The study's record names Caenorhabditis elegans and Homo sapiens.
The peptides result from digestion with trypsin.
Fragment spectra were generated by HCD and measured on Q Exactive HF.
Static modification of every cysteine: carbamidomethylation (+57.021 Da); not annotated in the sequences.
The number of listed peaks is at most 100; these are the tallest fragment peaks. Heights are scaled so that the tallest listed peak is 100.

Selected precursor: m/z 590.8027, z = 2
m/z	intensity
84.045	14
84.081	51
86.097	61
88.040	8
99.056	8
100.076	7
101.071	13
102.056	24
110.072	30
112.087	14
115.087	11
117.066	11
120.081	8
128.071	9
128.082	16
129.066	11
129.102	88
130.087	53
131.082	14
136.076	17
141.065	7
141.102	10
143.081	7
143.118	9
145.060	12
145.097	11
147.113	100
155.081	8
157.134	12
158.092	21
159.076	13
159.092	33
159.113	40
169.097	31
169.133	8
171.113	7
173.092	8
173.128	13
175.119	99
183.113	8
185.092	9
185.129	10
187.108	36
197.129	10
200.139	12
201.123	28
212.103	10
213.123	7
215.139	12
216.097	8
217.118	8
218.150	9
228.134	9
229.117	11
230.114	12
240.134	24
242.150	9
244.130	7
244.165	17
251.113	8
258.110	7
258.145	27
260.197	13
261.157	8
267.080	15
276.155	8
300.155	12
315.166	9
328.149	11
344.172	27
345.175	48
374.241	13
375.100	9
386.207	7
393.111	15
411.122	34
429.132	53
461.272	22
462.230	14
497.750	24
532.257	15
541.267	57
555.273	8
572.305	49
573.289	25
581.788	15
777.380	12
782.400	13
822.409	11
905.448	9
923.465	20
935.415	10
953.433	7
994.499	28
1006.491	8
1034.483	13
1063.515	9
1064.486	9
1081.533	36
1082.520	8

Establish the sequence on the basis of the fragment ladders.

From precursor m/z 590.8027 and charge 2+, the neutral mass comes to 1179.591 Da.

y series read C-terminus first; origin at water plus a proton (19.018):
y1 147.113: +128.095 = K
y2 276.155: +129.042 = E
y(n) 822.409: +546.254 = a gap, left open
y(n) 923.465: +101.056 = T
y(n) 994.499: +71.034 = A
y(n) 1081.533: +87.034 = S
Intact peptide (MH+) less the final y ion: 99.07 = V

b series, reading in from the N-terminus, initial value a proton (1.007):
b2 187.108: +186.101 = a gap that could be S + V
b3 258.145: +71.037 = A
b(n) 777.380: +519.235 = a gap, left open
b(n) 905.448: +128.068 = Q
b(n) 1034.483: +129.035 = E
From the final b ion to the full peptide (MH+, water subtracted): 128.10 = K

Across the two ladders, b 777.380 to the complement of y 822.409: 418.18 = a gap, left open

Partial sequence: VSAT[gap 418.18]QEK.

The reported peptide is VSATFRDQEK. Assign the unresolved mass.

- FRD: calculated 418.196, observed 418.18
Its calculated mass is 1179.588 Da, and the precursor gives 1179.591.

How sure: 99%
Peak identities: y1 at 147.11, y1-H2O at 129.10, y9++ at 541.27, y1-NH3 at 130.09, Imm-K-NH3 at 84.08, a2 at 159.11, y9 at 1081.53, b2 at 187.11, b2-H2O at 169.10, y8 at 994.50, b3 at 258.15, y8++ at 497.75, b3-H2O at 240.13, Imm-E at 102.06, y7 at 923.47, y9-H2O++ at 532.26, y7++ at 462.23, Imm-R-NH3 at 112.09, Imm-E-H2O at 84.05, Imm-Q at 101.07, b9 at 1034.48, b7 at 777.38, y6 at 822.41, b8 at 905.45, y9-H2O at 1063.52, a9 at 1006.49, Imm-F at 120.08, Imm-D at 88.04, y2 at 276.16, y3-H2O at 386.21